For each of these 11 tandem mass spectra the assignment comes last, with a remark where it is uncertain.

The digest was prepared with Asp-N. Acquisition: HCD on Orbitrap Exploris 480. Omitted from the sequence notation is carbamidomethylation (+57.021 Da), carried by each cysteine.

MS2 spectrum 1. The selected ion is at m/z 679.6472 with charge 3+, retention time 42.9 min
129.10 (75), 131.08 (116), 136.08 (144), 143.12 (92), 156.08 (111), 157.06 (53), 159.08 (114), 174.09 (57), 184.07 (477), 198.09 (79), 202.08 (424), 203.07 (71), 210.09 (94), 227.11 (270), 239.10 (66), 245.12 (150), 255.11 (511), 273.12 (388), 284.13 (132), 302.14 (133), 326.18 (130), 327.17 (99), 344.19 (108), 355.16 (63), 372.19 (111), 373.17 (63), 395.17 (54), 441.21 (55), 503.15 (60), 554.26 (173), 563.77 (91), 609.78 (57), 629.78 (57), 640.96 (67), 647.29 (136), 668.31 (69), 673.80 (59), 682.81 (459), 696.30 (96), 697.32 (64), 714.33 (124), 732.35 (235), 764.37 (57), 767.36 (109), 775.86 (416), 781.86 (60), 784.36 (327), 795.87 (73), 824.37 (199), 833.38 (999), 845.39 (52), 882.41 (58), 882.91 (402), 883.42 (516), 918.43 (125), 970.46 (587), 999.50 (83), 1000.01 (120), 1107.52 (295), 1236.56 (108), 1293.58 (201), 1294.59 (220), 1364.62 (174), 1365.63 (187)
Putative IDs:
1) GGSAVDSVAGEHSVSGRSSAYG (prob. 99%)
Error: +0.1 ppm; Explained intensity: 80%; Bond coverage: 14 of 21
Fragment matches:
| m/z | ion |
|---|---|
| 239.10 | y2 |
| 697.32 | y7 |
| 784.36 | y8 |
| 883.42 | y9 |
| 970.46 | y10 |
| 1107.52 | y11 |
| 554.26 | y11^2+ |
| 1236.56 | y12 |
| 1293.58 | y13 |
| 647.29 | y13^2+ |
| 1364.62 | y14 |
| 682.81 | y14^2+ |
| 732.35 | y15^2+ |
| 775.86 | y16^2+ |
| 833.38 | y17^2+ |
| 882.91 | y18^2+ |
| 918.43 | y19^2+ |
| 202.08 | b3 |
| 273.12 | b4 |
| 372.19 | b5 |
| 609.78 | y12-18^2+ |
| 673.80 | y14-18^2+ |
| 824.37 | y17-18^2+ |
| 184.07 | b3-18 |
| 255.11 | b4-18 |
| 174.09 | a3 |
| 245.12 | a4 |
| 344.19 | a5 |
| 131.08 | internal SA-28 |
| 159.08 | internal SA |
| 203.07 | internal DS |
| 284.13 | internal VDS-18 |
| 302.14 | internal VDS |
| 373.17 | internal SAVD |
| 395.17 | internal AGEH |
| 136.08 | Imm-Y |
| 1294.59 | y13 iso1 |
| 1365.63 | y14 iso1 |

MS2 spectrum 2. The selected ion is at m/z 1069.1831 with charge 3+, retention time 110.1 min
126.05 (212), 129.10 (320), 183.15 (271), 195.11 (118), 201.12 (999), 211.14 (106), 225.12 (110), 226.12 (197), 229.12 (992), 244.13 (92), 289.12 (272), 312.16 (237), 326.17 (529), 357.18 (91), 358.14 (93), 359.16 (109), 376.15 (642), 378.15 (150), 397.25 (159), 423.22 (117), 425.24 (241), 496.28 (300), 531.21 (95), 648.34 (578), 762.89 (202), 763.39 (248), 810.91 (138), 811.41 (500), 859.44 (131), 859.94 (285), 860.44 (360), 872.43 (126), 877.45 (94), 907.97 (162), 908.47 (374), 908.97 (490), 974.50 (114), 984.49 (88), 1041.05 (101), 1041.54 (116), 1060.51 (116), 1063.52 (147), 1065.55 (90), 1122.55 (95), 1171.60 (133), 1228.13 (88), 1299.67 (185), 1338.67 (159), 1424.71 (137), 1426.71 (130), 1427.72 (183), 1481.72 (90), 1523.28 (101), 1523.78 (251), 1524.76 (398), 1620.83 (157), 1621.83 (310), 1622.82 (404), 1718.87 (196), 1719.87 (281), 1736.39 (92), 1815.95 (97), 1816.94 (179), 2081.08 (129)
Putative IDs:
1) DKDGN[+0.9840]GYISAAELRHVMTNLGEKLTDEEV (prob. 55%)
Fragment matches:
| m/z | ion |
|---|---|
| 1171.60 | y21^2+ |
| 1228.13 | y22^2+ |
| 1481.72 | y27^2+ |
| 244.13 | b2 |
| 359.16 | b3 |
| 531.21 | b5 |
| 376.15 | b7^2+ |
| 1122.55 | b21^2+ |
| 229.12 | y2-18 |
| 226.12 | b2-18 |
| 1063.52 | precursor-17^3+ |

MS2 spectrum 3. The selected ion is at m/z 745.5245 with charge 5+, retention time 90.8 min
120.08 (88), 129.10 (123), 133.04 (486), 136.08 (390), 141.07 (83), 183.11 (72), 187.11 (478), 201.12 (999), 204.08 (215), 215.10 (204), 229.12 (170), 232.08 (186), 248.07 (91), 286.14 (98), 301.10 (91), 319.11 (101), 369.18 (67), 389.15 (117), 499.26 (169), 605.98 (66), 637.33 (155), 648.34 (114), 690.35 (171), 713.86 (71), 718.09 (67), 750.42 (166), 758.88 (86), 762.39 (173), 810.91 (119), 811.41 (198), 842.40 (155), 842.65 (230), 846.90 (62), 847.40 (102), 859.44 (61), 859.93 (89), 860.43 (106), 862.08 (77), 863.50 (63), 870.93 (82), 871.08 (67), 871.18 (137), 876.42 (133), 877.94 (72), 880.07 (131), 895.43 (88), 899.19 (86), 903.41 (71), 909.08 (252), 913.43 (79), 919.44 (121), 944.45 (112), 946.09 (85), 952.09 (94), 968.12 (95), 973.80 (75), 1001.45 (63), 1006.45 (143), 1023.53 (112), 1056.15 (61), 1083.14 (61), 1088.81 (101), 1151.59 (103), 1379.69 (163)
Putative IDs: unassigned

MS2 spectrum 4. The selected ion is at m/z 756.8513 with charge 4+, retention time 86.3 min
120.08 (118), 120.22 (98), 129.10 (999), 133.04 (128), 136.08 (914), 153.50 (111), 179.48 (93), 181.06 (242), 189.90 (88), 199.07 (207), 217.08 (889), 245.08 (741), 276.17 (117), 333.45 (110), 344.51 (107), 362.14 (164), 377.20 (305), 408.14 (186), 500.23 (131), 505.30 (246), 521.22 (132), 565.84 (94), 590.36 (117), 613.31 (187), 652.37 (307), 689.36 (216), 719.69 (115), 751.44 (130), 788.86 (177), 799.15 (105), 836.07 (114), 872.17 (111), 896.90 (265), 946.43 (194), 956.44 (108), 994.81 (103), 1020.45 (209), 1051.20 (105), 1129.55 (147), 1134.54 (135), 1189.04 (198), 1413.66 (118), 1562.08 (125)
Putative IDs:
1) DEYIKPNCIVDTYN[+0.9840]CCNLVFKKET (prob. 55%)
2) DEYIKPNCIVDTYNCCN[+0.9840]LVFKKET (prob. 40%)
Too few site-determining ions to place the modification firmly.
Fragment matches for the leading candidate:
| m/z | ion |
|---|---|
| 377.20 | y3 |
| 505.30 | y4 |
| 652.37 | y5 |
| 751.44 | y6 |
| 1413.66 | y11 |
| 788.86 | y12^2+ |
| 896.90 | y14^2+ |
| 946.43 | y15^2+ |
| 245.08 | b2 |
| 408.14 | b3 |
| 1020.45 | b8 |
| 217.08 | a2 |
| 276.17 | internal FK |
| 500.23 | internal KPNC |
| 120.08 | Imm-F |
| 133.04 | Imm-C(cam) |
| 136.08 | Imm-Y |

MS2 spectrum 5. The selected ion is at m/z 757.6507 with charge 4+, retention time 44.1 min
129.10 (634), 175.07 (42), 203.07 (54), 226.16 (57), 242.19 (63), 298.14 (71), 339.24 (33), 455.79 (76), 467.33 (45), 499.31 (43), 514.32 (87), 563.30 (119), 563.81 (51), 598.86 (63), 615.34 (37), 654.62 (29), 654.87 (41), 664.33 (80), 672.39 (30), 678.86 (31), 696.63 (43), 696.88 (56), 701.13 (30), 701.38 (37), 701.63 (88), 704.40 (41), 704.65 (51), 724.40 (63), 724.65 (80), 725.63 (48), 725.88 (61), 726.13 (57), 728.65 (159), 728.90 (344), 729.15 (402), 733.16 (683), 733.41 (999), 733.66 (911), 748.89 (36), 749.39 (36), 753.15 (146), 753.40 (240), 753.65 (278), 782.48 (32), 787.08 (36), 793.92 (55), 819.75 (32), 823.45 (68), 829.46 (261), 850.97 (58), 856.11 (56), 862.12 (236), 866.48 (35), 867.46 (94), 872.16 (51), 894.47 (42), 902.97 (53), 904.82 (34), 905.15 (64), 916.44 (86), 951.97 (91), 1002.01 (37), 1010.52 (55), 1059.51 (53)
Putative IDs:
1) DSLKPKLKSQAFELDSDARRGKRSS[+79.9663]K (prob. 45%)
2) DSLKPKLKSQAFELDSDARRGKRS[+79.9663]SK (prob. 35%)
Too few site-determining ions to place the modification firmly.
Fragment matches for the leading candidate:
| m/z | ion |
|---|---|
| 563.30 | y9^2+ |
| 664.33 | y11^2+ |
| 916.44 | y15^2+ |
| 951.97 | y16^2+ |
| 1059.51 | y18^2+ |
| 862.12 | y22^3+ |
| 904.82 | y23^3+ |
| 678.86 | y23^4+ |
| 203.07 | b2 |
| 782.48 | b7 |
| 455.79 | b8^2+ |
| 499.31 | b9^2+ |
| 598.86 | b11^2+ |
| 672.39 | b12^2+ |
| 850.97 | b15^2+ |
| 894.47 | b16^2+ |
| 129.10 | y1-18 |
| 514.32 | y9-98^2+ |
| 615.34 | y11-98^2+ |
| 793.92 | y14-98^2+ |
| 867.46 | y15-98^2+ |
| 902.97 | y16-98^2+ |
| 1010.52 | y18-98^2+ |
| 298.14 | b3-18 |
| 175.07 | a2 |
| 733.16 | precursor-98^4+ |
| 753.15 | precursor-18^4+ |
| 753.40 | precursor-17^4+ |
| 339.24 | internal LKP |
| 467.33 | internal LKPK |
| 733.41 | precursor-98^4+ iso1 |
| 733.66 | precursor-98^4+ iso2 |
| 753.65 | precursor-17^4+ iso1 |
| 905.15 | y23^3+ iso1 |

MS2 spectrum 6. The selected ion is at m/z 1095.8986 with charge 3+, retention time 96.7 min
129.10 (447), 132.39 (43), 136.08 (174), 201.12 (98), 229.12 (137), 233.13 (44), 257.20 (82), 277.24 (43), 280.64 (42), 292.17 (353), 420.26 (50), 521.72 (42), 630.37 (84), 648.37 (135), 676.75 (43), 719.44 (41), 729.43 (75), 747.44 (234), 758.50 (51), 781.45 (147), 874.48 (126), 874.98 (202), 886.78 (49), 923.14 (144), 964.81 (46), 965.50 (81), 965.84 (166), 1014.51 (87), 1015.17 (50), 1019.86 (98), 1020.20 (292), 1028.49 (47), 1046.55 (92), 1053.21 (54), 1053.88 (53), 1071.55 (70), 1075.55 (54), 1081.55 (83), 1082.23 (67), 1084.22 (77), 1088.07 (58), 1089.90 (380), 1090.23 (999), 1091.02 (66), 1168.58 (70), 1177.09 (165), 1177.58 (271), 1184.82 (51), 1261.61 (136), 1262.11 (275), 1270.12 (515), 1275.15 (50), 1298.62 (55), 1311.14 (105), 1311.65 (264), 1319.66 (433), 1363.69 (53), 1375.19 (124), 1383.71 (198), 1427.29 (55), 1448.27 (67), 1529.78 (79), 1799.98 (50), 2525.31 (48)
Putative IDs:
1) EVYKKVWCTTNEGEPMRIVYRMRGLLG (prob. 90%)
Error: +3.6 ppm; Explained intensity: 76%; Bond coverage: 9 of 26
Fragment matches:
| m/z | ion |
|---|---|
| 781.45 | y13^2+ |
| 874.48 | y15^2+ |
| 1046.55 | y18^2+ |
| 1177.09 | y20^2+ |
| 1270.12 | y21^2+ |
| 1319.66 | y22^2+ |
| 1383.71 | y23^2+ |
| 965.50 | y24^3+ |
| 1019.86 | y25^3+ |
| 229.12 | b2 |
| 648.37 | b5 |
| 747.44 | b6 |
| 1088.07 | y19-18^2+ |
| 1168.58 | y20-17^2+ |
| 1261.61 | y21-17^2+ |
| 1311.14 | y22-17^2+ |
| 1375.19 | y23-17^2+ |
| 630.37 | b5-18 |
| 729.43 | b6-18 |
| 1075.55 | b8-18 |
| 1177.58 | b9-17 |
| 1311.65 | b21-18^2+ |
| 201.12 | a2 |
| 719.44 | a6 |
| 1089.90 | precursor-18^3+ |
| 1090.23 | precursor-17^3+ |
| 257.20 | internal KK |
| 292.17 | internal YK |
| 420.26 | internal YKK |
| 136.08 | Imm-Y |
| 874.98 | y15^2+ iso1 |
| 965.84 | y24^3+ iso1 |
| 1020.20 | y25^3+ iso1 |
| 1262.11 | y21-17^2+ iso1 |

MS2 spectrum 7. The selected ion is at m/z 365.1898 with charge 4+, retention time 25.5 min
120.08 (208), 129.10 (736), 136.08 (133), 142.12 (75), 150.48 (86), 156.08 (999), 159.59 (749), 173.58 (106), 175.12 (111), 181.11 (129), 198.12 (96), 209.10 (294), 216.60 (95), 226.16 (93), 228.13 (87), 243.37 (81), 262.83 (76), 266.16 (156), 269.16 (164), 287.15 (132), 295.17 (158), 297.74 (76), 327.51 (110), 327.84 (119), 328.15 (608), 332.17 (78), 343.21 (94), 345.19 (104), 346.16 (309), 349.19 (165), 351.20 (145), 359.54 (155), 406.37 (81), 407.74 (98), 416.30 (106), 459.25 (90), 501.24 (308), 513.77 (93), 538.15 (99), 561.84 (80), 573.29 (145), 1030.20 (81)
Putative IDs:
1) HAHINKLNNM[+15.9949]LH (prob. 99%)
Error: -3.9 ppm; Explained intensity: 44%; Bond coverage: 8 of 11
Fragment matches:
| m/z | ion |
|---|---|
| 156.08 | y1 |
| 269.16 | y2 |
| 209.10 | b2 |
| 346.16 | b3 |
| 173.58 | b3^2+ |
| 459.25 | b4 |
| 573.29 | b5 |
| 287.15 | b5^2+ |
| 351.20 | b6^2+ |
| 407.74 | b7^2+ |
| 328.15 | b3-18 |
| 181.11 | a2 |
| 349.19 | precursor-64^4+ |
| 228.13 | internal IN |

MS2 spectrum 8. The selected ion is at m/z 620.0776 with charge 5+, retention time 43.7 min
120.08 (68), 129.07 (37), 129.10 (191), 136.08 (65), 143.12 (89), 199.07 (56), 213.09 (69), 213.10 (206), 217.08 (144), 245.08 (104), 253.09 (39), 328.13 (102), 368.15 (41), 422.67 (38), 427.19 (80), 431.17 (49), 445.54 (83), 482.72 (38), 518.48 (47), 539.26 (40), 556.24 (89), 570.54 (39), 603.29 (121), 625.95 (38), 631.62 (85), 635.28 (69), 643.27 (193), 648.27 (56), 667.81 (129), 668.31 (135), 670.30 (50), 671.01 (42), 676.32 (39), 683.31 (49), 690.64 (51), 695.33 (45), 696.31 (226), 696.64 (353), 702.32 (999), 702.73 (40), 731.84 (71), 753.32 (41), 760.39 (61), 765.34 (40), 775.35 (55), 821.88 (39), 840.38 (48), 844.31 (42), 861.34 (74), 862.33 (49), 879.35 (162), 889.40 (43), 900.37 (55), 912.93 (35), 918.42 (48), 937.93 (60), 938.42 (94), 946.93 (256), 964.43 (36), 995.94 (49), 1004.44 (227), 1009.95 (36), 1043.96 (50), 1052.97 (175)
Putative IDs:
1) DEKM[+15.9949]QSSGIPN[+0.9840]GGHIRQESQEQSEVDHG (prob. 98%)
Error: +1.0 ppm; Explained intensity: 56%; Bond coverage: 14 of 27
Fragment matches:
| m/z | ion |
|---|---|
| 213.10 | y2 |
| 328.13 | y3 |
| 427.19 | y4 |
| 556.24 | y5 |
| 643.27 | y6 |
| 900.37 | y8 |
| 918.42 | y16^2+ |
| 946.93 | y17^2+ |
| 631.62 | y17^3+ |
| 1004.44 | y18^2+ |
| 1052.97 | y19^2+ |
| 702.32 | y19^3+ |
| 245.08 | b2 |
| 648.27 | b5 |
| 368.15 | b6^2+ |
| 879.35 | b8 |
| 753.32 | y7-18 |
| 937.93 | y17-18^2+ |
| 938.42 | y17-17^2+ |
| 995.94 | y18-17^2+ |
| 1043.96 | y19-18^2+ |
| 861.34 | b8-18 |
| 431.17 | b8-18^2+ |
| 217.08 | a2 |
| 213.09 | internal PN[+0.9840] |
| 253.09 | internal DH |

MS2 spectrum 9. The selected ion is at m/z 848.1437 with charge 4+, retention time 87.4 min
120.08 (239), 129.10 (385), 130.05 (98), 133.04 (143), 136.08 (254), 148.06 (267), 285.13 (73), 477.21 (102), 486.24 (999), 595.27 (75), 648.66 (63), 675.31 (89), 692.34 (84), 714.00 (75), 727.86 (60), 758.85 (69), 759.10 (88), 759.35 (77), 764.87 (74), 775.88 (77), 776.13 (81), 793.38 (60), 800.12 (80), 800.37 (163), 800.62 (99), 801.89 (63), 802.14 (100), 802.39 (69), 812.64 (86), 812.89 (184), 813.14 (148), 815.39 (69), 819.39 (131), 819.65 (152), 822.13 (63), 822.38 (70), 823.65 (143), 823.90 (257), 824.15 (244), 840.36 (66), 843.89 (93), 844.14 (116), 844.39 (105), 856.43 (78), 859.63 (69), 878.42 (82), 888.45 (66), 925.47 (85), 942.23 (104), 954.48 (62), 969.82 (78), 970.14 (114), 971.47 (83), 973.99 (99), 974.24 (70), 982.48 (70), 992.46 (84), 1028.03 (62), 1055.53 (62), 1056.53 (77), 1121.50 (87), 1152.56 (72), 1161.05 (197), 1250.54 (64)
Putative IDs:
1) DS[+79.9663]NSRRATTPLYHGFKEVEENWSKHFSS (prob. 30%)
2) DSNSRRATT[+79.9663]PLYHGFKEVEENWSKHFSS (prob. 25%)
3) DSNS[+79.9663]RRATTPLYHGFKEVEENWSKHFSS (prob. 20%)
4) DSNSRRAT[+79.9663]TPLYHGFKEVEENWSKHFSS (prob. 10%)
Too few site-determining ions to place the modification firmly.
Fragment matches for the leading candidate:
| m/z | ion |
|---|---|
| 477.21 | y4 |
| 692.34 | y6 |
| 878.42 | y7 |
| 992.46 | y8 |
| 1121.50 | y9 |
| 1250.54 | y10 |
| 675.31 | y11^2+ |
| 1161.05 | y19^2+ |
| 595.27 | b15^3+ |
| 714.00 | b18^3+ |
| 971.47 | b9-98 |
| 486.24 | b9-98^2+ |
| 823.65 | precursor-98^4+ |
| 120.08 | Imm-F |
| 136.08 | Imm-Y |
| 823.90 | precursor-98^4+ iso1 |
| 824.15 | precursor-98^4+ iso2 |

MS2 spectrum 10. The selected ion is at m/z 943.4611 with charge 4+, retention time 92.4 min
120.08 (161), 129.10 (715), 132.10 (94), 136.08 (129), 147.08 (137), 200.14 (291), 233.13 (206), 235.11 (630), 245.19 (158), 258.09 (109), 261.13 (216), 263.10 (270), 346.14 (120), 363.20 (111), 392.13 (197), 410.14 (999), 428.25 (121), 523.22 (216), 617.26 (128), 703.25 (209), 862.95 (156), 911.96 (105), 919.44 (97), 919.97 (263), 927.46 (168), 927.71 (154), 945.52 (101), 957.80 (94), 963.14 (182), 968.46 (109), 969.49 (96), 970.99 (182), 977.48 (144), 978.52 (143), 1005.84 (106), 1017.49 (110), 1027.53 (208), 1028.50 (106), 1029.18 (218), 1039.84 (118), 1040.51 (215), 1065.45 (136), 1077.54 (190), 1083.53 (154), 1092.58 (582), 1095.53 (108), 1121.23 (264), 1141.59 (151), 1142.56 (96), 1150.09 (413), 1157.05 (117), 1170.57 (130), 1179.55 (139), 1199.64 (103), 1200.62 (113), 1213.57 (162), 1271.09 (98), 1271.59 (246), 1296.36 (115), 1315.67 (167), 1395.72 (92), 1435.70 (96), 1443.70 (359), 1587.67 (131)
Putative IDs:
1) DFM[+15.9949]LYAKPCCAVDPIENEEDRKKAVSNIN[+0.9840]TLL (prob. 35%)
2) DFM[+15.9949]LYAKPCCAVDPIENEEDRKKAVSN[+0.9840]INTLL (prob. 35%)
3) DFM[+15.9949]LYAKPCCAVDPIEN[+0.9840]EEDRKKAVSNINTLL (prob. 10%)
Too few site-determining ions to place the modification firmly.
Fragment matches for the leading candidate:
| m/z | ion |
|---|---|
| 132.10 | y1 |
| 245.19 | y2 |
| 945.52 | y9 |
| 1092.58 | y19^2+ |
| 1150.09 | y20^2+ |
| 1199.64 | y21^2+ |
| 1443.70 | y25^2+ |
| 1029.18 | y27^3+ |
| 1083.53 | y28^3+ |
| 1121.23 | y29^3+ |
| 263.10 | b2 |
| 410.14 | b3 |
| 523.22 | b4 |
| 1587.67 | b13 |
| 978.52 | y17-18^2+ |
| 1141.59 | y20-17^2+ |
| 346.14 | b3-64 |
| 392.13 | b3-18 |
| 235.11 | a2 |
| 927.46 | precursor-64^4+ |
| 200.14 | internal AK |
| 233.13 | internal M[+15.9949]L-28 |
| 258.09 | internal PC |
| 261.13 | internal M[+15.9949]L |
| 363.20 | internal YAK |
| 703.25 | internal PCCAVD |
| 120.08 | Imm-F |
| 136.08 | Imm-Y |
| 927.71 | precursor-64^4+ iso1 |

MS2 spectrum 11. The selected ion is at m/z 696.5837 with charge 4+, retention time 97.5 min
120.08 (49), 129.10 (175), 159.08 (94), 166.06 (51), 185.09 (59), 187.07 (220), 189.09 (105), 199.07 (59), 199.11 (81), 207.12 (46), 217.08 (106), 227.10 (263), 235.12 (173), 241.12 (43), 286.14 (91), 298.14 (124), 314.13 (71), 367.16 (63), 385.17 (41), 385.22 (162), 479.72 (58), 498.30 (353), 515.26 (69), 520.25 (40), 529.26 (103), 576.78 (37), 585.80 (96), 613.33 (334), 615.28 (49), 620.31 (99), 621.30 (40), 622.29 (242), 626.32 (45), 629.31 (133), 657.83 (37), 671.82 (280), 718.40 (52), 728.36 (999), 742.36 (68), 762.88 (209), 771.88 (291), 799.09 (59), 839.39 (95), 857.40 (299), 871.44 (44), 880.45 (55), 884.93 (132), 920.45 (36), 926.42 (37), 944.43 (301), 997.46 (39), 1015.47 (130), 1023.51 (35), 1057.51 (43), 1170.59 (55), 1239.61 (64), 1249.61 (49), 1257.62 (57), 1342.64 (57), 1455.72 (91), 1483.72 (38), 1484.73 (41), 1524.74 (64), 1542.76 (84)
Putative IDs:
1) DAVPHPRFYCVLSPEASEDDLN[-17.0265]RL (prob. 70%)
Fragment matches:
| m/z | ion |
|---|---|
| 385.22 | y3 |
| 498.30 | y4 |
| 613.33 | y5 |
| 728.36 | y6 |
| 857.40 | y7 |
| 944.43 | y8 |
| 1015.47 | y9 |
| 187.07 | b2 |
| 286.14 | b3 |
| 520.25 | b5 |
| 622.29 | b10^2+ |
| 1342.64 | b11 |
| 671.82 | b11^2+ |
| 1455.72 | b12 |
| 1542.76 | b13 |
| 771.88 | b13^2+ |
| 884.93 | b15^2+ |
| 920.45 | b16^2+ |
| 839.39 | y7-18 |
| 926.42 | y8-18 |
| 997.46 | y9-18 |
| 1524.74 | b13-18 |
| 762.88 | b13-18^2+ |
| 159.08 | a2 |
| 185.09 | internal SP |
| 189.09 | internal SE-28 |
| 199.07 | internal SE-18 |
| 199.11 | internal PE-28 |
| 207.12 | internal PH-28 |
| 217.08 | internal SE |
| 227.10 | internal PE |
| 235.12 | internal PH |
| 298.14 | internal PEA |
| 314.13 | internal SPE |
| 385.17 | internal SPEA |
| 120.08 | Imm-F |